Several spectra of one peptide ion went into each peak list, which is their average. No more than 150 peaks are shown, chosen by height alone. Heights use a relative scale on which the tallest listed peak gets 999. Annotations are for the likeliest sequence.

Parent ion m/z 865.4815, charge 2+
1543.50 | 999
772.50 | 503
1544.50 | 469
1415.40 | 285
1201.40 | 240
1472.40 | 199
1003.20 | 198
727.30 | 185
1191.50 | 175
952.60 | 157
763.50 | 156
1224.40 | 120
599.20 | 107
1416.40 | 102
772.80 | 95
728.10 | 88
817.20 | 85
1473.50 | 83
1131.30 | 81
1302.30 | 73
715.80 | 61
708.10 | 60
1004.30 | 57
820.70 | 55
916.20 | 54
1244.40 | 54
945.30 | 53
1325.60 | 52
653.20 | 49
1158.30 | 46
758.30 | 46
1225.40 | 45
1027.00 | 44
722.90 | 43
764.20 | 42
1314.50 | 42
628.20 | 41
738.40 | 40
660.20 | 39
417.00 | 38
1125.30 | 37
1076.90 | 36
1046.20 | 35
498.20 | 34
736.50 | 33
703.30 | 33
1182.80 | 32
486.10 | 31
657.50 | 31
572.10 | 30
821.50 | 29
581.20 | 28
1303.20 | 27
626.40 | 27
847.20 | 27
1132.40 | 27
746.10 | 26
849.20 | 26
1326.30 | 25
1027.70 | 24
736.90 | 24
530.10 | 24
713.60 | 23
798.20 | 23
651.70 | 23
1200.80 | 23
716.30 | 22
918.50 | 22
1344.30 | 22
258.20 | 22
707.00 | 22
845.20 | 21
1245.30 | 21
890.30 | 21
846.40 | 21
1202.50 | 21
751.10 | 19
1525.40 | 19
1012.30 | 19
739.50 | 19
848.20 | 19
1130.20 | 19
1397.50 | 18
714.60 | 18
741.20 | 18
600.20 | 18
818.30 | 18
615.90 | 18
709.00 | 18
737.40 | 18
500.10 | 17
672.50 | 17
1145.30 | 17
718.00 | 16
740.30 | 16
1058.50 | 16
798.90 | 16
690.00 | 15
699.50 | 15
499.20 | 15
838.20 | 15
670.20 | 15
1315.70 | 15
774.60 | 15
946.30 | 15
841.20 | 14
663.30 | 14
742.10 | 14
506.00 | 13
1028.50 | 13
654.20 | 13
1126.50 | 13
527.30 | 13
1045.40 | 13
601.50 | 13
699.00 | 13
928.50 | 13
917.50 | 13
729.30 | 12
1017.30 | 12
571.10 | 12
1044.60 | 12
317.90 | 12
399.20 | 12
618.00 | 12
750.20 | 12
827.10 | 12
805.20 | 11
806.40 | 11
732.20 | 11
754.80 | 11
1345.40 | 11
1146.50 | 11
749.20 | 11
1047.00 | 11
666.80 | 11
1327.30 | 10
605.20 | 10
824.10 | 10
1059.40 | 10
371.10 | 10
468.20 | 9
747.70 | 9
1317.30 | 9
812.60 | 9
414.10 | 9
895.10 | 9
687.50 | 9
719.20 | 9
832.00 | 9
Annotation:
- 849.20: y8
- 1003.20: y10 +PG
- 1131.30: y11 +K
- 1244.40: y12 +I
- 486.10: b5
- 599.20: b6 +I
- 727.30: b7 +K
- 1125.30: b11
- 1224.40: b12 +V
- 1472.40: b14 +TF
- 1543.50: b15 +A
- 772.50: b15^2+
- 581.20: b6-H2O
- 600.20: b6 iso1
- 1004.30: y10 iso1
- 1126.50: b11 iso1
- 1132.40: y11 iso1
- 1225.40: b12 iso1
- 1245.30: y12 iso1
- 1473.50: b14 iso1
- 1544.50: b15 iso1
Top candidate: VETGVIKPGMIVTFAPA [near certain, 99%]
Modifications: none | Bonds covered: 8 of 16 | Order not shown by the fragments: V1-V5, P8-G9, M10-I11, T13-F14, P16-A17

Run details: The sample derives from Schizosaccharomyces pombe. Fragmentation used: CID. Fragment m/z values are accurate only to about 0.5.